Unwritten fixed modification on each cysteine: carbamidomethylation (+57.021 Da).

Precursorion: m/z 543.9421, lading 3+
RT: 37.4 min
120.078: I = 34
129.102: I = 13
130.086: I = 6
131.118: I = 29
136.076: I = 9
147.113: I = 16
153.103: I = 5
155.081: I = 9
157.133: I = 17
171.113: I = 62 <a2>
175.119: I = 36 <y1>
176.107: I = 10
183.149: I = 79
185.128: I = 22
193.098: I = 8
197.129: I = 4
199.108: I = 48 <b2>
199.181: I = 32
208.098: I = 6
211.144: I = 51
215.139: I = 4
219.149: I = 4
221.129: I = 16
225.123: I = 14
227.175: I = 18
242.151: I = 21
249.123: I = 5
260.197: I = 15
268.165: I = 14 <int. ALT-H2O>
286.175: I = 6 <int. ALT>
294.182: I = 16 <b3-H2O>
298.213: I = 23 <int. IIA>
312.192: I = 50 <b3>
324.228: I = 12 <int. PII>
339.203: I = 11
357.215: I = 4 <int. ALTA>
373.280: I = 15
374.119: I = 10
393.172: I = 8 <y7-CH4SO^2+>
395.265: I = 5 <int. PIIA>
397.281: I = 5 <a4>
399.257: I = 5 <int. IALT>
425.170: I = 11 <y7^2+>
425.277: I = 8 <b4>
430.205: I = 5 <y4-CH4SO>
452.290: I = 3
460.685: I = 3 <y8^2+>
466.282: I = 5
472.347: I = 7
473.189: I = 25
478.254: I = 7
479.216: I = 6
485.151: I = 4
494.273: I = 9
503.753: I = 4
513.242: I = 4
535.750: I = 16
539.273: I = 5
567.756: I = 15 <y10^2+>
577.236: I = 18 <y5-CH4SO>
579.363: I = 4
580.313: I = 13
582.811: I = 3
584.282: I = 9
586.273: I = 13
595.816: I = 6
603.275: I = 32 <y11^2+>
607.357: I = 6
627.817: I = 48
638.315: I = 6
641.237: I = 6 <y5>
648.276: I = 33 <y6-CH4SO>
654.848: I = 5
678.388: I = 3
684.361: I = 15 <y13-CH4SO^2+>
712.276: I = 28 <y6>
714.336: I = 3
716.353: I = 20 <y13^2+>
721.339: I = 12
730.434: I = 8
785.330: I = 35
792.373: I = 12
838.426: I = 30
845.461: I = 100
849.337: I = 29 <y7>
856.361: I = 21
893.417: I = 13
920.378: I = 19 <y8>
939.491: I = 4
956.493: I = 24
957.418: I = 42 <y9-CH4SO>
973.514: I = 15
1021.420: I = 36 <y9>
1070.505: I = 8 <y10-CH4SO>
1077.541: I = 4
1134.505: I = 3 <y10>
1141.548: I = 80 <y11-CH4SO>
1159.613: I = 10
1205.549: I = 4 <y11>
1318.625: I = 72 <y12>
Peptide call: TPIIALTAHAM[Oxidation]M[Oxidation]GDR (99%)
Mods: oxidation on M11 and oxidation on M12
Bond coverage: 10 of 14
Source protein: histidine kinase (SMACR_00616, A0A8S8ZHC5)
Residues: 1163-1177
Taxon: Sordaria macrospora
Neutral mass: 1628.804 Da
Stretches of unproven order: T1-P2, M11-D14
Further peaks fit a co-eluting peptide: LQDEEVILK (2+), giving y1 147.113, b2 242.151, y2 260.197, y3 373.280, y4 472.347, b6 714.336, y6 730.434, y7 845.461

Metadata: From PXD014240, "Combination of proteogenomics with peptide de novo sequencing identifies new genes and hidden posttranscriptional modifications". Origin (species): Sordaria macrospora. Recorded for this sample: strain: R19027 (wild type); genotype: wild type; genome: PRJNA391581; material: mycelium; time: 7 days; medium: BMM liquid medium; method: trypsin digestion, pH 8. Protein cleavage by trypsin.